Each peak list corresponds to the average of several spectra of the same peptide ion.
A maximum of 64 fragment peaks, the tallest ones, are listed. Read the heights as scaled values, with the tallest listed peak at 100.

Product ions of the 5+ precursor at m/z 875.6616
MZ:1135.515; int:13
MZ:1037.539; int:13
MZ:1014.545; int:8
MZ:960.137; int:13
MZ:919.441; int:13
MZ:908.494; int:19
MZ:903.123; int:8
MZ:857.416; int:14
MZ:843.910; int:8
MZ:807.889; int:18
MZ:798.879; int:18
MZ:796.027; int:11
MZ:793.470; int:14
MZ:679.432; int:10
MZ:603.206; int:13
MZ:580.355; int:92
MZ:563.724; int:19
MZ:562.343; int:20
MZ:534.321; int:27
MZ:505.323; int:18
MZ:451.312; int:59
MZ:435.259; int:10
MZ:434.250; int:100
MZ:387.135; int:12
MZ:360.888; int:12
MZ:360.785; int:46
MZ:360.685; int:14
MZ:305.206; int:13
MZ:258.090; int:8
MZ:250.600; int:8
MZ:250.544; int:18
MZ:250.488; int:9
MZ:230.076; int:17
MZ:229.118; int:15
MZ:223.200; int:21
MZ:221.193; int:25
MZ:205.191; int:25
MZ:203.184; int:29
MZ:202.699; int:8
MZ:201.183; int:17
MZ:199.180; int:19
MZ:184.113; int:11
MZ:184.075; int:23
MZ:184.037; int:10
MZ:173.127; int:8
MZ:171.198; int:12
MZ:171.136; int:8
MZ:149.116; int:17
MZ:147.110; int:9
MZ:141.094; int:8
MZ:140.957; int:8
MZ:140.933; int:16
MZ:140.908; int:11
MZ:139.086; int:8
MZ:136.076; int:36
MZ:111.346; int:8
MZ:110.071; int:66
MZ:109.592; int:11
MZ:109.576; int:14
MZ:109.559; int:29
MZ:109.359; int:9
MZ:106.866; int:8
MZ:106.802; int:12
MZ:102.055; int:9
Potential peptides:
  (+304.21)-EVPC(+57.02)ETDQLTHVYTFVLRPDATYSILIDNVEK(+304.21) [90%]
Mods: an iTRAQ 8-plex tag on the N-terminus, carbamidomethylation on C4 and an iTRAQ 8-plex tag on K32 | Formula: C182[13C]14H309N47[15N]2O61S | Calculated mass: 4373.2715 Da | Share of listed intensity explained: 50% | Backbone bonds with an ion: 10 of 31 | Protein match: Calreticulin-1 (CRT1, O04151) | Position in protein: 163-194 | Species: Arabidopsis thaliana | Order taken from the database: V2-E5, T6-D7, Q8-H11, Y13-I27
Fragment assignments:
MZ:1135.515; int:13; label:b7
MZ:1037.539; int:13; label:?
MZ:1014.545; int:8; label:?
MZ:960.137; int:13; label:?
MZ:919.441; int:13; label:b5
MZ:908.494; int:19; label:y5
MZ:903.123; int:8; label:?
MZ:857.416; int:14; label:b12++
MZ:843.910; int:8; label:?
MZ:807.889; int:18; label:b11++
MZ:798.879; int:18; label:b11-H2O++
MZ:796.027; int:11; label:?
MZ:793.470; int:14; label:y4
MZ:679.432; int:10; label:y3
MZ:603.206; int:13; label:int PC(+57.02)ETD
MZ:580.355; int:92; label:y2
MZ:563.724; int:19; label:?
MZ:562.343; int:20; label:y2-H2O
MZ:534.321; int:27; label:?
MZ:505.323; int:18; label:a2
MZ:451.312; int:59; label:y1
MZ:435.259; int:10; label:b1 M+1
MZ:434.250; int:100; label:b1
MZ:387.135; int:12; label:int PC(+57.02)E
MZ:360.888; int:12; label:?
MZ:360.785; int:46; label:?
MZ:360.685; int:14; label:?
MZ:305.206; int:13; label:tag ion
MZ:258.090; int:8; label:int PC(+57.02)
MZ:250.600; int:8; label:?
MZ:250.544; int:18; label:?
MZ:250.488; int:9; label:?
MZ:230.076; int:17; label:int DN
MZ:229.118; int:15; label:int ID
MZ:223.200; int:21; label:?
MZ:221.193; int:25; label:?
MZ:205.191; int:25; label:?
MZ:203.184; int:29; label:?
MZ:202.699; int:8; label:?
MZ:201.183; int:17; label:?
MZ:199.180; int:19; label:?
MZ:184.113; int:11; label:?
MZ:184.075; int:23; label:?
MZ:184.037; int:10; label:?
MZ:173.127; int:8; label:?
MZ:171.198; int:12; label:?
MZ:171.136; int:8; label:?
MZ:149.116; int:17; label:?
MZ:147.110; int:9; label:?
MZ:141.094; int:8; label:?
MZ:140.957; int:8; label:?
MZ:140.933; int:16; label:?
MZ:140.908; int:11; label:?
MZ:139.086; int:8; label:?
MZ:136.076; int:36; label:Y immonium
MZ:111.346; int:8; label:?
MZ:110.071; int:66; label:H immonium
MZ:109.592; int:11; label:?
MZ:109.576; int:14; label:?
MZ:109.559; int:29; label:?
MZ:109.359; int:9; label:?
MZ:106.866; int:8; label:?
MZ:106.802; int:12; label:?
MZ:102.055; int:9; label:E immonium

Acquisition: The specimen is from Arabidopsis thaliana. Frag. method: HCD.